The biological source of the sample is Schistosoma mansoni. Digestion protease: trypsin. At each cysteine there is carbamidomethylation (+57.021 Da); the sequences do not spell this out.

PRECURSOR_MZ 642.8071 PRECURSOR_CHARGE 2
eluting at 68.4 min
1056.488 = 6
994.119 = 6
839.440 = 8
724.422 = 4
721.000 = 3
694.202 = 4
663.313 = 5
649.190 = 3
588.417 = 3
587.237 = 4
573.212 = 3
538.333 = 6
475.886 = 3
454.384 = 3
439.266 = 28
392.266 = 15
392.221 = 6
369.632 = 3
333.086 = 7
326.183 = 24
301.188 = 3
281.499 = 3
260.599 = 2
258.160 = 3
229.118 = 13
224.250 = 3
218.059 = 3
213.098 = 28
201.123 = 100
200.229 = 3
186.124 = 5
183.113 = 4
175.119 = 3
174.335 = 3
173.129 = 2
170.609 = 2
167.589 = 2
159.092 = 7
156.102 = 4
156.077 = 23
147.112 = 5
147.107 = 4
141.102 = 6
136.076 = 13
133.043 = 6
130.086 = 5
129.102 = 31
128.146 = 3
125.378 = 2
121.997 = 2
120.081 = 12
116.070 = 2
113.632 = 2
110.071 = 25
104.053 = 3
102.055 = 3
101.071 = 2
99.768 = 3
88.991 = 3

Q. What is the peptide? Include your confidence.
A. DIGCDWVILGH - 0.99

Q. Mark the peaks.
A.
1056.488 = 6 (y9)
994.119 = 6 (unassigned)
839.440 = 8 (y7)
724.422 = 4 (y6)
721.000 = 3 (unassigned)
694.202 = 4 (unassigned)
663.313 = 5 (unassigned)
649.190 = 3 (unassigned)
588.417 = 3 (unassigned)
587.237 = 4 (unassigned)
573.212 = 3 (unassigned)
538.333 = 6 (y5)
475.886 = 3 (unassigned)
454.384 = 3 (unassigned)
439.266 = 28 (y4)
392.266 = 15 (unassigned)
392.221 = 6 (unassigned)
369.632 = 3 (unassigned)
333.086 = 7 (int. GCD)
326.183 = 24 (y3)
301.188 = 3 (unassigned)
281.499 = 3 (unassigned)
260.599 = 2 (unassigned)
258.160 = 3 (unassigned)
229.118 = 13 (b2)
224.250 = 3 (unassigned)
218.059 = 3 (int. GC)
213.098 = 28 (y2)
201.123 = 100 (a2)
200.229 = 3 (unassigned)
186.124 = 5 (unassigned)
183.113 = 4 (unassigned)
175.119 = 3 (unassigned)
174.335 = 3 (unassigned)
173.129 = 2 (unassigned)
170.609 = 2 (unassigned)
167.589 = 2 (unassigned)
159.092 = 7 (W immonium)
156.102 = 4 (unassigned)
156.077 = 23 (y1)
147.112 = 5 (unassigned)
147.107 = 4 (unassigned)
141.102 = 6 (unassigned)
136.076 = 13 (unassigned)
133.043 = 6 (C(cam) immonium)
130.086 = 5 (unassigned)
129.102 = 31 (unassigned)
128.146 = 3 (unassigned)
125.378 = 2 (unassigned)
121.997 = 2 (unassigned)
120.081 = 12 (unassigned)
116.070 = 2 (unassigned)
113.632 = 2 (unassigned)
110.071 = 25 (H immonium)
104.053 = 3 (unassigned)
102.055 = 3 (unassigned)
101.071 = 2 (unassigned)
99.768 = 3 (unassigned)
88.991 = 3 (unassigned)

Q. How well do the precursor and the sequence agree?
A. The calculated m/z is 642.8057, so the error is +2.2 ppm.

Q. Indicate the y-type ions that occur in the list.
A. y1, y2, y3, y4, y5, y6, y7 and y9.